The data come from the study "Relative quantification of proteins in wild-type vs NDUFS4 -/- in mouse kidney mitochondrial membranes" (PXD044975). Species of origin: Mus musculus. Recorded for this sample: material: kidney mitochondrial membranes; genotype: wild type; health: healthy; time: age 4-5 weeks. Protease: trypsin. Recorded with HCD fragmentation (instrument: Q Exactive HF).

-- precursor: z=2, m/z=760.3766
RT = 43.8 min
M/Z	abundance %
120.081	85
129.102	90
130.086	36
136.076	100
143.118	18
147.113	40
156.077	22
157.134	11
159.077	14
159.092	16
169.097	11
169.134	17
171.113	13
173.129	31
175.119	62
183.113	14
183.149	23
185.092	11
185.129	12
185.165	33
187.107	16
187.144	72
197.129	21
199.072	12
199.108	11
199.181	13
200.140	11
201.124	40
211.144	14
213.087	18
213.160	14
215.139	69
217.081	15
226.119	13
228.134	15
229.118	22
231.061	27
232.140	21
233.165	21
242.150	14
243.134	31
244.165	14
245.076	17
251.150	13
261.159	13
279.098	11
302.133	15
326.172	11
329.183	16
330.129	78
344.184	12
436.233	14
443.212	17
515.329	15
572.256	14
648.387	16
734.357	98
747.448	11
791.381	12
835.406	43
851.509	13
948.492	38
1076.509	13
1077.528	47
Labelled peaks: 120.081 Imm-F, 175.119 y_1, 231.061 b_2, 302.133 a_3, 326.172 internal ELT-H2O, 330.129 b_3, 344.184 internal ELT, 436.233 y_3, 443.212 b_4, 572.256 b_5, 734.357 y_6, 835.406 y_7, 948.492 y_8, 1077.528 y_9
Likeliest peptide: DDVIELTPSNFNR (very strong, 99%)
Chemical formula: C65H102N18O24; Precursor error: +4.7 ppm; Matched intensity: 33%; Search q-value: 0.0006; Order not fixed by the main ion series: P8-N10, F11-N12